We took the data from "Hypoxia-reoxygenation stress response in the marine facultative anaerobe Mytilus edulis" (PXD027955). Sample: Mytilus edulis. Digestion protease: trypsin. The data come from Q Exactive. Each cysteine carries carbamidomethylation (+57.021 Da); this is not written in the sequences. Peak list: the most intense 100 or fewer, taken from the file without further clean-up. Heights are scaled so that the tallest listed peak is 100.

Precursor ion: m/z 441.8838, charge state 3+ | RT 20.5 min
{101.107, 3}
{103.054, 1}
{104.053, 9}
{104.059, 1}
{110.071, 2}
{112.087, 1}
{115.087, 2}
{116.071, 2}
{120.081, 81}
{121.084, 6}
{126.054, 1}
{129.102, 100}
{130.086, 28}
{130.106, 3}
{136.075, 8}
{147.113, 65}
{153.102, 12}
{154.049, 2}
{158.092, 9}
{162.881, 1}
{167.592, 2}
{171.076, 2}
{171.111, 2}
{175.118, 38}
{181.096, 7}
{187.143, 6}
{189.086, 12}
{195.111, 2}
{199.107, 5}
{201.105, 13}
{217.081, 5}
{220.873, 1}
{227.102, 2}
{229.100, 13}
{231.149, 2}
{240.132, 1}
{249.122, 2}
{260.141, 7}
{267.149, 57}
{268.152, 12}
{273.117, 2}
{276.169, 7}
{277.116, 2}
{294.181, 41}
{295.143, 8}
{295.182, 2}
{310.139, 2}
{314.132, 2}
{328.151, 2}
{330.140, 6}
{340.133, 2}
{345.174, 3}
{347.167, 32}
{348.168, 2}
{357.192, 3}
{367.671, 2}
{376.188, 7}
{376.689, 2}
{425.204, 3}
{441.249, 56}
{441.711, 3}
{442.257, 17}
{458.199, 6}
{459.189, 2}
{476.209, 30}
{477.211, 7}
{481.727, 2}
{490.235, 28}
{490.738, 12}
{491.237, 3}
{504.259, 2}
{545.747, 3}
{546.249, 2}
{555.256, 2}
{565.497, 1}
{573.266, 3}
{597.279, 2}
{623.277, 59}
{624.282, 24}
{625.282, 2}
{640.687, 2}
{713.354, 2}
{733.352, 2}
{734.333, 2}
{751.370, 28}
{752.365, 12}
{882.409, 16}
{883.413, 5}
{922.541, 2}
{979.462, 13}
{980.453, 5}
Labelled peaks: y1+ = 175.12, y3+ = 347.17, y4+ = 476.21, y5+ = 623.28, y6+ = 751.37, y6++ = 376.19, y7+ = 882.41, y8+ = 979.46, y8++ = 490.24, b3+ = 345.17, b5+ = 573.27, y1-NH3+ = 158.09, y2-NH3+ = 273.12, y3-NH3+ = 330.14, y4-H2O+ = 458.20, y6-H2O+ = 733.35, y6-NH3++ = 367.67, y8-NH3++ = 481.73, y9-H2O++ = 545.75, b2-NH3+ = 199.11, b3-NH3+ = 328.15, b4-NH3+ = 425.20, b5-H2O+ = 555.26, a1+ = 101.11, int SE-CO = 189.09, int PM-CO = 201.11, int SE = 217.08, int EP = 227.10, int PM = 229.10, int FE-CO = 249.12, int MK = 260.14, int KF = 276.17, int FE = 277.12, int SEP = 314.13, int PMK = 357.19, int PMKF = 504.26, imm(M) = 104.05, imm(R-NH3) = 112.09, imm(F) = 120.08, imm(F) isotope = 121.08, y3+ isotope = 348.17, y6++ isotope = 376.69, y4+ isotope = 477.21, y8++ isotope = 490.74, y8++ 2nd isotope = 491.24, y9-H2O++ isotope = 546.25, y5+ isotope = 624.28, y5+ 2nd isotope = 625.28, y7+ isotope = 883.41
Peptide call: KSEPMKFEGDR
Match confidence: very strong
Modifications: none
Chemical formula: C56H90N16O19S
Theoretical neutral mass: 1322.6289 Da
Mass error: +0.5 ppm
Matched intensity: 52%
Bonds covered: 7 of 10
From protein: Protein disulfide-isomerase (MEDL_18638, A0A8S3RB33)
Position in protein: 584-594
Taxon: Mytilus edulis